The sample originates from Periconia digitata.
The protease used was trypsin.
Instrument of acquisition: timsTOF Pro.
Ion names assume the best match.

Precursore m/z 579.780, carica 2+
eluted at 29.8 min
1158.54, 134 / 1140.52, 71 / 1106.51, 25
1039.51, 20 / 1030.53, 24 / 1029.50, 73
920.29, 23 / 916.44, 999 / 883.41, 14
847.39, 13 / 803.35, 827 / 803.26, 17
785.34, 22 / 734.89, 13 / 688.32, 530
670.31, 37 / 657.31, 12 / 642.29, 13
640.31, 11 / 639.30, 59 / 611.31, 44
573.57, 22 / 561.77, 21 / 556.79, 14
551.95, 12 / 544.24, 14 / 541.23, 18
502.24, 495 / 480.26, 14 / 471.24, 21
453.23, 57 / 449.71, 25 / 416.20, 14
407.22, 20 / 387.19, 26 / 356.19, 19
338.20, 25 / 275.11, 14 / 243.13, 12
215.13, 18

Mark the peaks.
a2 (215.13) | b2 (243.13) | b3-H2O (338.20) | y3-H2O (387.19) | y7-H2O^2 (449.71) | b4-H2O (453.23) | b4 (471.24) | y4 (502.24) | b5-H2O (639.30) | y5-H2O (670.31) | y5 (688.32) | y6-H2O (785.34) | y6 (803.35) | b7 (883.41) | y7 (916.44)

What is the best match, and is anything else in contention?
EILDWPEEK [high]

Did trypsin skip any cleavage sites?
Missed cleavages: none.

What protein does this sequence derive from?
Phosphotransferase (PDIGIT_LOCUS8557, A0A9W4UGF0), residues 436 to 444.